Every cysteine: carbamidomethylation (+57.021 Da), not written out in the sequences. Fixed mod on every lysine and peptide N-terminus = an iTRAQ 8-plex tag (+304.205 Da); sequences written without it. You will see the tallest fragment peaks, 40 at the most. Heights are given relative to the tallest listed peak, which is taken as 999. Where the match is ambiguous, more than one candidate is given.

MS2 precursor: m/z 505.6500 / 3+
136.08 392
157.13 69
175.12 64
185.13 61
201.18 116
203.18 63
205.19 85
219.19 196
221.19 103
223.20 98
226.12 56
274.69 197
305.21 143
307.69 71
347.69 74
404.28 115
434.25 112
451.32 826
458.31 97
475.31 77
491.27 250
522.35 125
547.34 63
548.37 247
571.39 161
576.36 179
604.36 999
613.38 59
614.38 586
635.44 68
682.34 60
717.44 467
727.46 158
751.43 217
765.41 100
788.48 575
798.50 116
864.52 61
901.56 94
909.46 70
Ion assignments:
604.36  b3
451.32  y1
614.38  y2
788.48  b5
717.44  b4
136.08  immonium Y
491.27  b2
576.36  a3
727.46  y3
798.50  y4
434.25  b1
901.56  b6
307.69  y2++
157.13  internal-LA-CO
185.13  internal-LA
Best match: EGLLALYK, 50%; else EGILALYK, 50%
These differ only by I and L, which have the same mass.
Measured neutral mass: 1513.928 Da

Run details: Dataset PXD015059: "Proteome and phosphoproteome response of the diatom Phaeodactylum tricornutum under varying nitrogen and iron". Origin (species): Phaeodactylum tricornutum. Sample details: material: cells. Proteins were digested with trypsin. Instrument for these spectra: LTQ Orbitrap Velos.